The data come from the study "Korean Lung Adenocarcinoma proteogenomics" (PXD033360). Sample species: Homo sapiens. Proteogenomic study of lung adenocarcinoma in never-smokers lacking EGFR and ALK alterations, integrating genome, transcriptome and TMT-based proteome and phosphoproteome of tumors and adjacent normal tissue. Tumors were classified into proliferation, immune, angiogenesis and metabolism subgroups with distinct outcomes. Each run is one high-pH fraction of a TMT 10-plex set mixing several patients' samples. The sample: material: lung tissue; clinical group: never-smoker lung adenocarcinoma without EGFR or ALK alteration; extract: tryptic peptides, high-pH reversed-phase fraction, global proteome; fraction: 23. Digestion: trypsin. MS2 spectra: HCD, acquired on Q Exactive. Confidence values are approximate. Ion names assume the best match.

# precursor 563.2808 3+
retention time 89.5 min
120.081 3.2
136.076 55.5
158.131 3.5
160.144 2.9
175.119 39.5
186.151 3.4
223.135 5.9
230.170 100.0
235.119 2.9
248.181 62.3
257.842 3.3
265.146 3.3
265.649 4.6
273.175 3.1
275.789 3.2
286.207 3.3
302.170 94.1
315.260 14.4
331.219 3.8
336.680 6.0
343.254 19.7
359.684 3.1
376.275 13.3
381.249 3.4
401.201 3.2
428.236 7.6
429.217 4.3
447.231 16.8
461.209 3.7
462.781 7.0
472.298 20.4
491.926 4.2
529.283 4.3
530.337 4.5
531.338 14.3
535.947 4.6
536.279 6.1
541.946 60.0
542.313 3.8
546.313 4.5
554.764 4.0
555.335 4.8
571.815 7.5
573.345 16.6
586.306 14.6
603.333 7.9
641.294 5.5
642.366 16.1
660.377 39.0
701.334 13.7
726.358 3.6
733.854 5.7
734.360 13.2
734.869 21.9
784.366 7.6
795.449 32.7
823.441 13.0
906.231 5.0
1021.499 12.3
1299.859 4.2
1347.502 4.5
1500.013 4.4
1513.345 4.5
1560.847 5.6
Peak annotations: immonium Y at 136.076, y1 at 175.119, y3^2 at 223.135, cleaved tag at 230.170, y4-NH3^2 at 265.146, y5^2 at 302.170, a1 at 315.260, y2 at 331.219, b1 at 343.254, y6^2 at 359.684, y3-NH3 at 428.236, b2 at 472.298, y4-NH3 at 529.283, prec-CH4SO^3 at 541.946, y4 at 546.313, b3-H2O at 555.335, b3 at 573.345, y5-NH3 at 586.306, y5 at 603.333, b4-H2O at 642.366, b4 at 660.377, y6-NH3 at 701.334, a5 at 795.449, b5 at 823.441, b7-CH4SO at 1021.499
Possible sequences: {"[TMT6plex]-IETSYM[Oxidation]DGTNRR": "high"}
Modified residues: a TMT 6/10/11-plex tag on the N-terminus and oxidation on M6; Elemental formula: C66[13C]4H115N20[15N]O25S; Calculated monoisotopic mass: 1686.8198 Da; Precursor error: +0.4 ppm; From protein: Nidogen-1 (NID1, P14543); Protein's organism: Homo sapiens; Order not fixed by the main ion series: none